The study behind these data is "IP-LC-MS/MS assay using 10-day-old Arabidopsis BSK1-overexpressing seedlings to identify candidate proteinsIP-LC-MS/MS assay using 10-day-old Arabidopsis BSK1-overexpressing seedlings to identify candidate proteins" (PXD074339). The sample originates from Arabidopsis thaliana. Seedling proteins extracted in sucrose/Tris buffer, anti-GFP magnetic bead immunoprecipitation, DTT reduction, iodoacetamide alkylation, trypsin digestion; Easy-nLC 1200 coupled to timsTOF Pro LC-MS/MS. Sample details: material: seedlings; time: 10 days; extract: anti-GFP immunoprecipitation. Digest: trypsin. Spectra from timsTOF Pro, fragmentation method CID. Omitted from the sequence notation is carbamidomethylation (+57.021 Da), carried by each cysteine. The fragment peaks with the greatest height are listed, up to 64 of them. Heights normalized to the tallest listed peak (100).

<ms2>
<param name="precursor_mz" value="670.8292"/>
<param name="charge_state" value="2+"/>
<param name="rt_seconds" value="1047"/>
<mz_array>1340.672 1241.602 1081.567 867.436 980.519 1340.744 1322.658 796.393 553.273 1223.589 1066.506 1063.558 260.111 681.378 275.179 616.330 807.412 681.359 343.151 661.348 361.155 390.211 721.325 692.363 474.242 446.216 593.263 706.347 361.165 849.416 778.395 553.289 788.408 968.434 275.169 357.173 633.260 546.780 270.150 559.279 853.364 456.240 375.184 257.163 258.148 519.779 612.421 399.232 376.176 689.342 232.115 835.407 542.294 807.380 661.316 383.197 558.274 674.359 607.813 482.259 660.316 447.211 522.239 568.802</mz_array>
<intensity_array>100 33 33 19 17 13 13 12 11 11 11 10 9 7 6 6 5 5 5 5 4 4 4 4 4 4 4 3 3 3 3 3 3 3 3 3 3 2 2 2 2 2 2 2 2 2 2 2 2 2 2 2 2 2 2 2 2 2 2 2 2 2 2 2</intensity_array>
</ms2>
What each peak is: 275.169 (y2) | 390.211 (y3) | 553.273 (y4) | 681.359 (y5) | 796.393 (y6) | 867.436 (y7) | 980.519 (y8) | 1081.567 (y9) | 1241.602 (y10) | 260.111 (b2) | 361.155 (b3) | 474.242 (b4) | 660.316 (b6) | 788.408 (b7) | 1066.506 (b9) | 257.163 (y2-H2O) | 258.148 (y2-NH3) | 778.395 (y6-H2O) | 849.416 (y7-H2O) | 1063.558 (y9-H2O) | 1223.589 (y10-H2O) | 343.151 (b3-H2O) | 456.240 (b4-H2O) | 232.115 (a2) | 1340.672 (parent) | 446.216 (internal-CTLA)
Candidates, best first: {"VCTLADKYDQK": 0.99}
Mods: only the fixed ones; Elemental formula: C57H93N15O20S; Precursor mass error: -0.3 ppm; Intensity explained: 71%; Bond coverage: 9 of 10; Observed mass: 1339.644 Da